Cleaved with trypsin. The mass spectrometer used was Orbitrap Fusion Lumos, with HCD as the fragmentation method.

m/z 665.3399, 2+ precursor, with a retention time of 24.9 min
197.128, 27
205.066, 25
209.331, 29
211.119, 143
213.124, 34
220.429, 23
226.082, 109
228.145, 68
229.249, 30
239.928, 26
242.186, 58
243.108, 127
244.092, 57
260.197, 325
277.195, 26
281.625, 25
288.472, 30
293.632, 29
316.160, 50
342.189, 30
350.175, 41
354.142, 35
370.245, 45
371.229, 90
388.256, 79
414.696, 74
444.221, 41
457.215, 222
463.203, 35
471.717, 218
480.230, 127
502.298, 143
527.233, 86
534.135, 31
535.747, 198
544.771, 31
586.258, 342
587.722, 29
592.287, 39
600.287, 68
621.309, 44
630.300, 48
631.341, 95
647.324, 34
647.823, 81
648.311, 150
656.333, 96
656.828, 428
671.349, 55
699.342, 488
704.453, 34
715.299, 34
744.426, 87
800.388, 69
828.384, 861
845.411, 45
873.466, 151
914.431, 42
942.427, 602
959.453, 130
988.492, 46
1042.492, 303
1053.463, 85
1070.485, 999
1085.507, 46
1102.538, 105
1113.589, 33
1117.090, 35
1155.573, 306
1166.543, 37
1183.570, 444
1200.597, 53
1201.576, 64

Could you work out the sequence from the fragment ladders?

With a charge of 2+, the precursor at m/z 665.3399 amounts to 1328.665 Da as a neutral molecule.

y ions in order from the C-terminus, measured from water plus a proton (19.018):
y2 260.197: +241.179 = perhaps K + L/I (order unknown)
y3 388.256: +128.059 = Q
y4 502.298: +114.042 = N
y5 631.341: +129.043 = E
y6 744.426: +113.085 = L/I
y7 873.466: +129.040 = E
y8 988.492: +115.026 = D
y9 1102.538: +114.046 = N
Beyond the last y ion, up to the whole peptide (MH+): 227.13 = perhaps A + R, or L/I + N, or Q + V (order unknown)

Series: b; read from: N-terminus; start: a proton (1.007):
b2 228.145: +227.138 = perhaps A + R, or L/I + N, or Q + V (order unknown)
b3 342.189: +114.044 = N
b4 457.215: +115.026 = D
b5 586.258: +129.043 = E
b6 699.342: +113.084 = L/I
b7 828.384: +129.042 = E
b8 942.427: +114.043 = N
b9 1070.485: +128.058 = Q
b10 1183.570: +113.085 = L/I
MH+ minus water minus the last b ion: 128.09 = K

Combined: [227.138 Da]NDELENQLK. These steps give only the mass of each gap. Read L as L or I.

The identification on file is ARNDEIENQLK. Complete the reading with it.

AR accounts for the 227.138 gap (calc. 227.138).
Whole peptide: calculated 1328.668 Da, measured 1328.665.

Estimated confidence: firm
Assignments: 211.119 b2-NH3 | 226.082 internal EN-H2O | 228.145 b2 | 242.186 y2-H2O | 243.108 internal NQ | 244.092 internal EN | 260.197 y2 | 293.632 b5 2+ | 342.189 b3 | 350.175 b6 2+ | 370.245 y3-H2O | 371.229 y3-NH3 | 388.256 y3 | 414.696 b7 2+ | 457.215 b4 | 463.203 b8-NH3 2+ | 471.717 b8 2+ | 502.298 y4 | 527.233 b9-NH3 2+ | 535.747 b9 2+ | 586.258 b5 | 592.287 b10 2+ | 621.309 y10-NH3 2+ | 631.341 y5 | 656.333 prec-H2O 2+ | 656.828 prec-NH3 2+ | 671.349 a6 | 699.342 b6 | 744.426 y6 | 800.388 a7 | 828.384 b7 | 873.466 y7 | 914.431 a8 | 942.427 b8 | 988.492 y8 | 1042.492 a9 | 1053.463 b9-NH3 | 1070.485 b9 | 1085.507 y9-NH3 | 1102.538 y9 | 1155.573 a10 | 1166.543 b10-NH3 | 1183.570 b10